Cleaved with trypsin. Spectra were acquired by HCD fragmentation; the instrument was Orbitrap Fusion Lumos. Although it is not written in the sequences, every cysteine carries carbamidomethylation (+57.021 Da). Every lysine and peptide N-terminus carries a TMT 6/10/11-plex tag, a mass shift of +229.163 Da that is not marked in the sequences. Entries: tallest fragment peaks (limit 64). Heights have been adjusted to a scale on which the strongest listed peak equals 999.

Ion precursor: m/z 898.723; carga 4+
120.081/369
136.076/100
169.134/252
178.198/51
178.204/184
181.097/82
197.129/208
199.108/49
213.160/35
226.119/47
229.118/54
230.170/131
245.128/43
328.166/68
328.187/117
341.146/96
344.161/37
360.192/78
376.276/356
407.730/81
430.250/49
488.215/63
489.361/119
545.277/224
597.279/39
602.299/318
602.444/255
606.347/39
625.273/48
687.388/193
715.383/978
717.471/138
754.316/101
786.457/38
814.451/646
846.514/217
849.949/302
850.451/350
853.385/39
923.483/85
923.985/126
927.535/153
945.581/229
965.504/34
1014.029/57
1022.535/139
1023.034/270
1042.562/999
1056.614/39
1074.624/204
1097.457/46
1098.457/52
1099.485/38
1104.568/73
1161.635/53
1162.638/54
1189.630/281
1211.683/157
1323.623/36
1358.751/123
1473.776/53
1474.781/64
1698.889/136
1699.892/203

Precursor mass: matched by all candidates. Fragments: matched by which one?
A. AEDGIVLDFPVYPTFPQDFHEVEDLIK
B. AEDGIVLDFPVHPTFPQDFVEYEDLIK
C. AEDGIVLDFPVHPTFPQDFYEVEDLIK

Answer: A
Count of matched b and y ions: 23 for A, 14 for B and 16 for C.

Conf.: confident, 99%
Assignments: 376.276 (y1), 489.361 (y2), 602.444 (y3), 717.471 (y4), 846.514 (y5), 945.581 (y6), 1074.624 (y7), 1211.683 (y8), 606.347 (y8++), 1358.751 (y9), 1473.776 (y10), 1698.889 (y12), 849.949 (y12++), 923.483 (y13++), 1022.535 (y15++), 430.250 (b2), 545.277 (b3), 602.299 (b4), 715.383 (b5), 814.451 (b6), 927.535 (b7), 1042.562 (b8), 1189.630 (b9), 1056.614 (y7-H2O), 1014.029 (y15-NH3++), 687.388 (a5), 786.457 (a6), 1161.635 (a9), 169.134 (int PV-CO), 181.097 (int PT-H2O), 197.129 (int PV), 199.108 (int PT), 213.160 (int IV), 226.119 (int PQ), 229.118 (int LD), 245.128 (int FP), 328.187 (int VLD), 341.146 (int PQD), 360.192 (int PVY), 488.215 (int FPQD), 625.273 (int PQDFH), 754.316 (int PQDFHE), 120.081 (imm F), 136.076 (imm Y), 230.170 (cleaved tag), 850.451 (y12++ isotope), 923.985 (y13++ isotope), 1023.034 (y15++ isotope), 1162.638 (a9 isotope), 1474.781 (y10 isotope), 1699.892 (y12 isotope)